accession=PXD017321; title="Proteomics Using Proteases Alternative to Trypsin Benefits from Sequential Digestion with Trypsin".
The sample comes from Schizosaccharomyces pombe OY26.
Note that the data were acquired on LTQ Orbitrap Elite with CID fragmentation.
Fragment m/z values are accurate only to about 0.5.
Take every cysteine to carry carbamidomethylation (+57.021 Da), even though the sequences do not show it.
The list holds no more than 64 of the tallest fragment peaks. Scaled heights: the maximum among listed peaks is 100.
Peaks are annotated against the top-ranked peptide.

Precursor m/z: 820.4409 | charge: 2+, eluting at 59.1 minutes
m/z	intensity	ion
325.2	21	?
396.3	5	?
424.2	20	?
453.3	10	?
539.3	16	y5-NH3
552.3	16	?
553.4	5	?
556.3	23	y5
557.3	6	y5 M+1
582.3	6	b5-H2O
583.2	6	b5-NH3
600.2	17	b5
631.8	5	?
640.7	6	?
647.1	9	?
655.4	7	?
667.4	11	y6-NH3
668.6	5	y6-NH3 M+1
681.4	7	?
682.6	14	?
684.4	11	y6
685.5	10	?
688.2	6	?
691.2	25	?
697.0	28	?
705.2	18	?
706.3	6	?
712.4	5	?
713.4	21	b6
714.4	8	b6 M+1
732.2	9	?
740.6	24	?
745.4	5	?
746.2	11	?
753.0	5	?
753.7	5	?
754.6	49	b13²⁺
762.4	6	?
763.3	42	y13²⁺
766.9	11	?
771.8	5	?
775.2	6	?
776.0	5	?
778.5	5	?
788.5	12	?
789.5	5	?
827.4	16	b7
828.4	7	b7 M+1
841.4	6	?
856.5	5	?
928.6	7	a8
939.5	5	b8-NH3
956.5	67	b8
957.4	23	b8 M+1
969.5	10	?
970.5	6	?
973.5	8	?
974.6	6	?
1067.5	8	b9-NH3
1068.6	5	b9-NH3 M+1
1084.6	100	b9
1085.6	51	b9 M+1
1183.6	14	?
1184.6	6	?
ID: DLSQRINEKPQVVN (very high, 99%)
PTMs: none
Mass error: -1.0 ppm
Explained intensity: 56%
Bond coverage: 7 of 13
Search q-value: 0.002
Protein: Multiprotein-bridging factor 1 (mbf1, O94700)
Protein positions: 95-108
Protein's organism: Schizosaccharomyces pombe
Residues whose order the peaks leave open: L2-R5, P10-V13